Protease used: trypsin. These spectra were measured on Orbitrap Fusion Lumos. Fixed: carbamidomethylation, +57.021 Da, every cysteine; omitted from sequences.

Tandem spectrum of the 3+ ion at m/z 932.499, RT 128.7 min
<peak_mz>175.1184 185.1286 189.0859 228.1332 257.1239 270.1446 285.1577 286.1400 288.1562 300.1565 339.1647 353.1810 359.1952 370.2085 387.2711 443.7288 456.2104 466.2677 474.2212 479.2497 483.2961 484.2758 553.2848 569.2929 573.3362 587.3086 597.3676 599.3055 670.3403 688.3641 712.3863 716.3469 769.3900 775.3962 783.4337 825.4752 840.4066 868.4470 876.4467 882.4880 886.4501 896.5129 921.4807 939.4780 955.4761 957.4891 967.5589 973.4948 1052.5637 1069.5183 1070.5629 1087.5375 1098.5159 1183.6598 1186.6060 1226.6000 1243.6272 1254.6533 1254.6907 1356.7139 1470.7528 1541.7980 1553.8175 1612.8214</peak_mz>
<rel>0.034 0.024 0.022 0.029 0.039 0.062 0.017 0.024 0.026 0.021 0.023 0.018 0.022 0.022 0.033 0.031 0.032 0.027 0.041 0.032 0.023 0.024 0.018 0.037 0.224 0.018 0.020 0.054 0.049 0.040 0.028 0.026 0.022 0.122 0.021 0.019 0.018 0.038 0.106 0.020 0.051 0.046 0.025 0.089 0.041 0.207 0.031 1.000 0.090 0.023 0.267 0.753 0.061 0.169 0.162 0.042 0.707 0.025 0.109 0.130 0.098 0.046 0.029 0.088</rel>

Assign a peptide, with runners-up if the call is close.
TSVADIEK(+42.01)AIIAANLGVNPTSDGEVIR (strong)

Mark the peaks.
175.1184 y1 | 387.2711 y3 | 573.3362 y5 | 688.3641 y6 | 775.3962 y7 | 876.4467 y8 | 973.4948 y9 | 1087.5375 y10 | 1186.6060 y11 | 1243.6272 y12 | 1356.7139 y13 | 1470.7528 y14 | 1541.7980 y15 | 1612.8214 y16 | 189.0859 b2 | 288.1562 b3 | 359.1952 b4 | 474.2212 b5 | 587.3086 b6 | 716.3469 b7 | 886.4501 b8 | 443.7288 b8++ | 957.4891 b9 | 479.2497 b9++ | 1070.5629 b10 | 1183.6598 b11 | 1254.6907 b12 | 1254.6533 b25++ | 955.4761 y9-H2O | 1069.5183 y10-H2O | 1226.6000 y12-NH3 | 270.1446 b3-H2O | 456.2104 b5-H2O | 569.2929 b6-H2O | 868.4470 b8-H2O | 939.4780 b9-H2O | 1052.5637 b10-H2O | 185.1286 internal AI | 228.1332 internal NL | 257.1239 internal AAN | 285.1577 internal NLG | 286.1400 internal VAD | 300.1565 internal EK(+42.01) | 370.2085 internal IAAN | 484.2758 internal IEK(+42.01)A

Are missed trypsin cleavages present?
Missed sites: 0.

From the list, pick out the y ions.
y1, y3, y5, y6, y7, y8, y9, y10, y11, y12, y13, y14, y15 and y16.